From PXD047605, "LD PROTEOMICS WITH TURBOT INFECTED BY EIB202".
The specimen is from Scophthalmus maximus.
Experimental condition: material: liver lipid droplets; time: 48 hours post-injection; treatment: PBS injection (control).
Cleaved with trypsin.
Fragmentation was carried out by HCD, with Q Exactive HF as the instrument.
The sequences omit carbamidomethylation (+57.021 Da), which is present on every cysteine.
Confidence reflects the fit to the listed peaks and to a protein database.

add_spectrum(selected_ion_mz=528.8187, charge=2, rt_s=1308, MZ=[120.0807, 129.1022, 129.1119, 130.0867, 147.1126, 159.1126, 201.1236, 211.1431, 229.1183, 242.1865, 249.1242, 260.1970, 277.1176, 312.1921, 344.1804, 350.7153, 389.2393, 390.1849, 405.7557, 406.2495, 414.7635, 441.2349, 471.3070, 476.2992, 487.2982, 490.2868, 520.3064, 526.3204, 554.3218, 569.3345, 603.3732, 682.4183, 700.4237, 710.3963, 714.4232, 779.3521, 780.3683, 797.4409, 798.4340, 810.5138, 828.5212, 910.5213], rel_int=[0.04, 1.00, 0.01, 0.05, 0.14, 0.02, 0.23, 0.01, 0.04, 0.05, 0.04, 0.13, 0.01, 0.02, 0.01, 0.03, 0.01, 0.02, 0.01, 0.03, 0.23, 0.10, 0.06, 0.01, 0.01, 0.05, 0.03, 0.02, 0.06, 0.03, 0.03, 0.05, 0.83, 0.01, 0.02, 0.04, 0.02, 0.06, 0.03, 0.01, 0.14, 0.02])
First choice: DIKPITEIK [confident]
Modifications: none
Chemical formula: C48H85N11O15
Backbone bonds with an ion: 8 of 8
Measured neutral mass: 1055.623 Da
Order not fixed by the main ion series: none
Assignments:
y1: 147.1126
y2: 260.1970
y3: 389.2393
y4: 490.2868
y5: 603.3732
y6: 700.4237
y6(2+): 350.7153
y7: 828.5212
y7(2+): 414.7635
y8(2+): 471.3070
b2: 229.1183
b7: 797.4409
b8: 910.5213
y1-H2O: 129.1022
y1-NH3: 130.0867
y2-H2O: 242.1865
y6-H2O: 682.4183
y7-H2O: 810.5138
y7-H2O(2+): 405.7557
y7-NH3(2+): 406.2495
a2: 201.1236
prec-NH3(2+): 520.3064
int(PI): 211.1431
int(PIT): 312.1921
int(ITE): 344.1804
int(PITE): 441.2349
int(PITEI): 554.3218